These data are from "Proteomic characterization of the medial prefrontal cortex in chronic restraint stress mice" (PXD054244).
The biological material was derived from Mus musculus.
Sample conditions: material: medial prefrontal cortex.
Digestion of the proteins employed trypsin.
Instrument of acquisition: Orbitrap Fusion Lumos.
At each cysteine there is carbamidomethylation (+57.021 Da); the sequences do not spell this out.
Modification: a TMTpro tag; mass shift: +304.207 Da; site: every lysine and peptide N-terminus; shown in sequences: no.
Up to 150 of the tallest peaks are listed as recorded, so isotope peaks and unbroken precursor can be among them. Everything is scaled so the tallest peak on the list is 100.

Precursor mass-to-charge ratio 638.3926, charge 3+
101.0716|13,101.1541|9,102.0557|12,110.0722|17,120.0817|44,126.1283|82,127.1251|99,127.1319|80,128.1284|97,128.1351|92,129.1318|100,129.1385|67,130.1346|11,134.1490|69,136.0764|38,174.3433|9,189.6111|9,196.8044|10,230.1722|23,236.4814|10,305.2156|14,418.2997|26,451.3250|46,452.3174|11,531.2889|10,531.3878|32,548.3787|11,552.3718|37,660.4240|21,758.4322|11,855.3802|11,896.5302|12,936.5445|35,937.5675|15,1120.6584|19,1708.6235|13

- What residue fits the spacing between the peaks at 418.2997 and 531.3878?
  For a gap of 113.0881, the match is leucine or isoleucine (L/I), with residue mass 113.0841.

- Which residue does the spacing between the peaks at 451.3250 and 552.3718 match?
  The peaks are 101.0468 apart, matching threonine (T) with residue mass 101.0477.

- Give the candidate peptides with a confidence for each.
  LLEFELAQLTK, probability 99%

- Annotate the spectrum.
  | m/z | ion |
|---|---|
| 451.3250 | y1 |
| 552.3718 | y2 |
| 418.2997 | b1 |
| 531.3878 | b2 |
| 660.4240 | b3 |
| 936.5445 | b5 |
| 1120.6584 | b7 |
| 101.0716 | imm Q |
| 102.0557 | imm E |
| 120.0817 | imm F |
| 305.2156 | intact tag |
| 126.1283 | reporter |
| 127.1251 | reporter |
| 127.1319 | reporter |
| 128.1284 | reporter |
| 128.1351 | reporter |
| 129.1318 | reporter |
| 129.1385 | reporter |
| 130.1346 | reporter |
| 134.1490 | reporter |